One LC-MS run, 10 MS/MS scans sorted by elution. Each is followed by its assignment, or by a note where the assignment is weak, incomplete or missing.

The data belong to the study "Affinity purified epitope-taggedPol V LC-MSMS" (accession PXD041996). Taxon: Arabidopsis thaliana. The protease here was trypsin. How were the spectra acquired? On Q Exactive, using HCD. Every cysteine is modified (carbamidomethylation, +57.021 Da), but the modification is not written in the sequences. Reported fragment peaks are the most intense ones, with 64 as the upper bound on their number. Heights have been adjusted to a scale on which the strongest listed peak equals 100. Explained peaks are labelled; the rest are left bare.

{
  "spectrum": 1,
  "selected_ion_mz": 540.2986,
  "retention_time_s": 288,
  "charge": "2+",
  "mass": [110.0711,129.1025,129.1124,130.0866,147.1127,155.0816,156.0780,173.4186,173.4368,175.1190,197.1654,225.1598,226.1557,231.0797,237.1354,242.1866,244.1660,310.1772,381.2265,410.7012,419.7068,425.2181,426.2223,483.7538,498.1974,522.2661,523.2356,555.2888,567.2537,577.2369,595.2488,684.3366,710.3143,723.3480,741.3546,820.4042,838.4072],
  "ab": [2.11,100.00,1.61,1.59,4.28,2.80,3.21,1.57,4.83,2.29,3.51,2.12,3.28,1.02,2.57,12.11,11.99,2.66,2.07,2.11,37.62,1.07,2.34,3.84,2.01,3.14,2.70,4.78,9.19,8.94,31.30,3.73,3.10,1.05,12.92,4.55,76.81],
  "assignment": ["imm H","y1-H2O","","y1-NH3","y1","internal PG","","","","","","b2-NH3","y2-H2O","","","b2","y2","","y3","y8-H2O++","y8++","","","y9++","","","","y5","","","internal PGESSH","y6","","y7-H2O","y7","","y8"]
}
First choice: LKPGESSHPK (prob. 99%)
Calculated mass: 1078.5771 Da; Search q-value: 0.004

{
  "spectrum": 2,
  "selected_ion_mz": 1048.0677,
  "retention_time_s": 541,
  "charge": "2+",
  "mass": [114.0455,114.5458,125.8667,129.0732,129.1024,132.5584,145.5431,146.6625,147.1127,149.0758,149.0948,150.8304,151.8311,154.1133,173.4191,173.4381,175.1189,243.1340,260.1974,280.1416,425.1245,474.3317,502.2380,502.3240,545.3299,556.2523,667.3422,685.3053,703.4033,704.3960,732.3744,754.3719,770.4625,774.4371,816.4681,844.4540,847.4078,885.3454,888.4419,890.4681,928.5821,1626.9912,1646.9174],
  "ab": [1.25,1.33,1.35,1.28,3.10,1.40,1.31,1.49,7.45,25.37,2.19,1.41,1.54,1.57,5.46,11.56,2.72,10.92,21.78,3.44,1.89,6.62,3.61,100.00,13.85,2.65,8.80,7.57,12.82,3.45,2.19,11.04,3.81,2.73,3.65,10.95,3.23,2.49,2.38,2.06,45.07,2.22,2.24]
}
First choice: none found

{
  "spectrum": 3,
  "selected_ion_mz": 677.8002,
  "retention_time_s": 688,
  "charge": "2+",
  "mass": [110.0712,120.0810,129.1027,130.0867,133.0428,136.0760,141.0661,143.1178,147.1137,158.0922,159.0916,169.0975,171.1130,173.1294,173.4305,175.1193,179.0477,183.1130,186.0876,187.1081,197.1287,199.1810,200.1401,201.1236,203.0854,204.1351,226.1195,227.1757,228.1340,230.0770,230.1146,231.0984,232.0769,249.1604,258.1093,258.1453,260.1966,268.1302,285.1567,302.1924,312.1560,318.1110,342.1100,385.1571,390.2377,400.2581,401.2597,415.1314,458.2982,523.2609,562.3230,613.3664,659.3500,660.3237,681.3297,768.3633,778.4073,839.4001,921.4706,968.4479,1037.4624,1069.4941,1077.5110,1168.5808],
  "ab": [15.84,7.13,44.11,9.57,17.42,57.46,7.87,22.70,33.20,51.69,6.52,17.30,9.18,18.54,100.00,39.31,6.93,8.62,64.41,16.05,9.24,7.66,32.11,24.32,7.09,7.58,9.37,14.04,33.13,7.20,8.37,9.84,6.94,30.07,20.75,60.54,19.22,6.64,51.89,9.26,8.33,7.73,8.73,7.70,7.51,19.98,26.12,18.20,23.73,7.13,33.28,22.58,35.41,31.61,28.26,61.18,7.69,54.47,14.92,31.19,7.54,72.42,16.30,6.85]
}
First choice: unidentified

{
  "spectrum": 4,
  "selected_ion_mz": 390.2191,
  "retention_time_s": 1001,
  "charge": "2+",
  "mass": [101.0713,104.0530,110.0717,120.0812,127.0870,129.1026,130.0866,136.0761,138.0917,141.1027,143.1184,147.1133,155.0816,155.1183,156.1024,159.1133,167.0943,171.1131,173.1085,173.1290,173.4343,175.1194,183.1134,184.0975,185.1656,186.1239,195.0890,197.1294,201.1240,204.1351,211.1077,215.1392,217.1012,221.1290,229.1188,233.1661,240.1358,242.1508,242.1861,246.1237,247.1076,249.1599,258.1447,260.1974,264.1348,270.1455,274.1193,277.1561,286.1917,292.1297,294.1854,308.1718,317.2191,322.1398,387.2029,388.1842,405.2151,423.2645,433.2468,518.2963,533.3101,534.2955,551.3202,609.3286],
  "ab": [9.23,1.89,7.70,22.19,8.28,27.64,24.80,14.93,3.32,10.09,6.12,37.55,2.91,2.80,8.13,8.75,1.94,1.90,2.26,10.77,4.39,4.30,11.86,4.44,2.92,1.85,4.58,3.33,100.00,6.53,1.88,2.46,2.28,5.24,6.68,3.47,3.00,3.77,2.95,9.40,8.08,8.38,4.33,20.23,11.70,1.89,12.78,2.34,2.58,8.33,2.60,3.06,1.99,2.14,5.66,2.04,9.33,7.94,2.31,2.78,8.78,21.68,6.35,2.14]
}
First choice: no peptide assigned

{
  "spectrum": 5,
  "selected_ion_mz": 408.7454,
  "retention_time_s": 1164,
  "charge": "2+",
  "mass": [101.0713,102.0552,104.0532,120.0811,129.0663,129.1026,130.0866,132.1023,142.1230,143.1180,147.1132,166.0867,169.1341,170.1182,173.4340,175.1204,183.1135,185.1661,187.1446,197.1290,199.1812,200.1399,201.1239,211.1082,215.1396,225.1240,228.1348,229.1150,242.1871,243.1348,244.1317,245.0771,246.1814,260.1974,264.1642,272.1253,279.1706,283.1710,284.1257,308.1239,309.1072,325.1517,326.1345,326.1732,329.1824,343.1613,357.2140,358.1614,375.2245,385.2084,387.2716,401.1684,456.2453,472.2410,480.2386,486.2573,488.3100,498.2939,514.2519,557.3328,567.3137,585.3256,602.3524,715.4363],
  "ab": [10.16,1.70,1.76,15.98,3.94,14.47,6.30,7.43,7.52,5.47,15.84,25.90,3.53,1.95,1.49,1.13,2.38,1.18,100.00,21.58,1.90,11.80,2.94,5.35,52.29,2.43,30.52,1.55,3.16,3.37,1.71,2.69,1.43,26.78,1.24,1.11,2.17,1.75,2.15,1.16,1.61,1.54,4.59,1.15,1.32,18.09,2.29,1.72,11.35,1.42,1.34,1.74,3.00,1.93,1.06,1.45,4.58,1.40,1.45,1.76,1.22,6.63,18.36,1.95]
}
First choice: no reliable match

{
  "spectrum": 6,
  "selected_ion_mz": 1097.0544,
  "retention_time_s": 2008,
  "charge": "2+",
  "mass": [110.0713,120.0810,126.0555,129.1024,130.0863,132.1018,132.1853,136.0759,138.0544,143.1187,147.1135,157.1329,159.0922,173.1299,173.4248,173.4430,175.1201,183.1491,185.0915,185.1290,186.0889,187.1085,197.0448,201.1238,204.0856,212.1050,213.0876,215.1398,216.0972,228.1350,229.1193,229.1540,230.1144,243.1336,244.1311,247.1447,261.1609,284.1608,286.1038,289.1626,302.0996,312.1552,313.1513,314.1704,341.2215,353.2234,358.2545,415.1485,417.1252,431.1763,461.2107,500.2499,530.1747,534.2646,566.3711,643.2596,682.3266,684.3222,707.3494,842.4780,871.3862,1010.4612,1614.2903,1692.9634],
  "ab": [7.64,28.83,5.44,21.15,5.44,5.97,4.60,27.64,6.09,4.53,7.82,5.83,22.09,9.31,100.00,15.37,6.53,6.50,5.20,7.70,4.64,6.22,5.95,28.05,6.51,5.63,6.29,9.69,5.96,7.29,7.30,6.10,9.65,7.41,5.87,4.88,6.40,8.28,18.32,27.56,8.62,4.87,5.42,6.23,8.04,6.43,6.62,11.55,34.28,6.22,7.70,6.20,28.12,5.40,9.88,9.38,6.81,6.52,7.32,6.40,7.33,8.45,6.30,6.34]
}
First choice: no reliable match

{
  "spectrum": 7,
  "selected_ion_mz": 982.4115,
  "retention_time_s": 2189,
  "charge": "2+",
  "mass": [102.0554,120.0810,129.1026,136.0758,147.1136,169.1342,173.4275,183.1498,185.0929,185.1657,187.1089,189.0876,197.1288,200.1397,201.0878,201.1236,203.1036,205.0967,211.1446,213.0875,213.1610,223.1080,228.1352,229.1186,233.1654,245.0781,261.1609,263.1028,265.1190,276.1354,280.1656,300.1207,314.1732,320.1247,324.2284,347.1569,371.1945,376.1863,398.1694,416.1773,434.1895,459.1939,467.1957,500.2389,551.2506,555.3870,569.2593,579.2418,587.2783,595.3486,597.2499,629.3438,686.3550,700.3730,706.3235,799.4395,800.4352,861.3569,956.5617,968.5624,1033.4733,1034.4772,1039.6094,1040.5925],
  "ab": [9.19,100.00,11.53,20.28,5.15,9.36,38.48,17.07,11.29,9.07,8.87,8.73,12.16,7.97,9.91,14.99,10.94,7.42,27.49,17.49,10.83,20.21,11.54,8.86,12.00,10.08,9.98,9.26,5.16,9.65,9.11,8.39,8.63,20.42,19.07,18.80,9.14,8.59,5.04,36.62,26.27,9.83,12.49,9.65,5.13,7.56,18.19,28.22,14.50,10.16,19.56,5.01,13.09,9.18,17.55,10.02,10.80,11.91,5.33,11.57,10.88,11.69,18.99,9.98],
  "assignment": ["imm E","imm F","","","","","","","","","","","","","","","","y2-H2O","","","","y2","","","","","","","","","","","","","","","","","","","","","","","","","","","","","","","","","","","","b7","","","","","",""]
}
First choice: KEESEEEEGDFGFDLFG (prob. 60%)

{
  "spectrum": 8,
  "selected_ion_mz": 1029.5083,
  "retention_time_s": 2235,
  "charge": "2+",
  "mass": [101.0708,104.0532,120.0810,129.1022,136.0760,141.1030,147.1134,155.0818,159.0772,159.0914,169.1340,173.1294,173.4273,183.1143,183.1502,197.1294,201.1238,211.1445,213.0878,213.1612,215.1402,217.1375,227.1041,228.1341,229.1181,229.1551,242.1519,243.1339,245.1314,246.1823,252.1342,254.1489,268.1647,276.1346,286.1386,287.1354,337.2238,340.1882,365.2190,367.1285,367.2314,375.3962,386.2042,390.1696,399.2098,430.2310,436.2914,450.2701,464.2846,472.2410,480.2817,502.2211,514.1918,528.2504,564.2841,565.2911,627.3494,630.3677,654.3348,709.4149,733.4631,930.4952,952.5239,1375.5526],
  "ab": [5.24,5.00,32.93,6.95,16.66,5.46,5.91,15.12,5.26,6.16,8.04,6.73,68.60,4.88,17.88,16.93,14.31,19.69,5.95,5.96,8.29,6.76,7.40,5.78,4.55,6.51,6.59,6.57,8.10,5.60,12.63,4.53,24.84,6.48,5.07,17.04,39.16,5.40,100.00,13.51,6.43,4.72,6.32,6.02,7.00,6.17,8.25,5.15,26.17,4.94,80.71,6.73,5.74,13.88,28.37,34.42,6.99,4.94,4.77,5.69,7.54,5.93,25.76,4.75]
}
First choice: unidentified

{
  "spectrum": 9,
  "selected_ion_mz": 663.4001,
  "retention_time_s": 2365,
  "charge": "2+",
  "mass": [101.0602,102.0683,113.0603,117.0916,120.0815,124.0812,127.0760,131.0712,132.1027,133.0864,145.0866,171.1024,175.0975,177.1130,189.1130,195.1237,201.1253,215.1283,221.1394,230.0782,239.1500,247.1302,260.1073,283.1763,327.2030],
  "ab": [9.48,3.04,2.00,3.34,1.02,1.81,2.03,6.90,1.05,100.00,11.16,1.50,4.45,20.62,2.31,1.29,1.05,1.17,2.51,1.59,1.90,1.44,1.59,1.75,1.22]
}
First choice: no reliable match

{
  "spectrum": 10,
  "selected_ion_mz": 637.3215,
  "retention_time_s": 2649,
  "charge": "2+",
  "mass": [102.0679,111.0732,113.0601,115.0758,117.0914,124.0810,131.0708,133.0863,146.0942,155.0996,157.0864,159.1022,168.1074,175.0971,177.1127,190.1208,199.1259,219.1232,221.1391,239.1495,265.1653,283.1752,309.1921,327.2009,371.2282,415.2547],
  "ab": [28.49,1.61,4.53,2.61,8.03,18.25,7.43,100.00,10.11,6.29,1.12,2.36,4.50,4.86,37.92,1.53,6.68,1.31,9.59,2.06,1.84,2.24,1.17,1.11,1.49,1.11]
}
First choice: not identified